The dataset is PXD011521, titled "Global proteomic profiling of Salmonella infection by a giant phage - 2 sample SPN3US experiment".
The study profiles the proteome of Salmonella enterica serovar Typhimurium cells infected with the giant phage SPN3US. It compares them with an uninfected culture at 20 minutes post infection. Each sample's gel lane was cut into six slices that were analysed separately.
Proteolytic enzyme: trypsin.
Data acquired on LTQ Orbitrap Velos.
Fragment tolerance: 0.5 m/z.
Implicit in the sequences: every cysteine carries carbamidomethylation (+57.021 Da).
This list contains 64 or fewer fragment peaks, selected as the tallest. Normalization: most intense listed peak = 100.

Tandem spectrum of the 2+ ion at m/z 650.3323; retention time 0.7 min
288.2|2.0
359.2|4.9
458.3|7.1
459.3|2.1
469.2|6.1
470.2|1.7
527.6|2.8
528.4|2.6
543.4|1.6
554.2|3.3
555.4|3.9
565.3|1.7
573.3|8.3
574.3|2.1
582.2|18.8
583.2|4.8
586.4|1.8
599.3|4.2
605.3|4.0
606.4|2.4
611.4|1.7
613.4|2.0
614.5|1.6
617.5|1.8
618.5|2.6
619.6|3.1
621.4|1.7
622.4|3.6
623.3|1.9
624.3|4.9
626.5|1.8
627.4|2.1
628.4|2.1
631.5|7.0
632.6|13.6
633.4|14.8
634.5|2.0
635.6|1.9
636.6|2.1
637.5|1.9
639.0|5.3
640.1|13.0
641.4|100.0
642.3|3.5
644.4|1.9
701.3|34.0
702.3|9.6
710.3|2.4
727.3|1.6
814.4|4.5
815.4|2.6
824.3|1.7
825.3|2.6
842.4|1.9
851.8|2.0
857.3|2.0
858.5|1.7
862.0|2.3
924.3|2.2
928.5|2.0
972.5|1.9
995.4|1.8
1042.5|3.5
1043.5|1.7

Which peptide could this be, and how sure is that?
- QENNLGADVALR	high, 99%

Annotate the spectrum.
359.2 [y3], 458.3 [y4], 573.3 [y5], 701.3 [y7], 814.4 [y8], 1042.5 [y10], 599.3 [b5], 842.4 [b8], 555.4 [y5-18], 469.2 [b4-17], 582.2 [b5-17], 710.3 [b7-17], 825.3 [b8-17], 924.3 [b9-17], 641.4 [prec-18(2+)], 459.3 [y4 M+1], 470.2 [b4-17 M+1], 574.3 [y5 M+1], 583.2 [b5-17 M+1], 702.3 [y7 M+1], 815.4 [y8 M+1], 1043.5 [y10 M+1]

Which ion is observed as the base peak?
At m/z 641.4 the ion is prec-18(2+), which denotes the whole peptide after loss of water.

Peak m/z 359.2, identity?
m/z 359.2 = y3; the last 3 residues (ALR), charge 1+.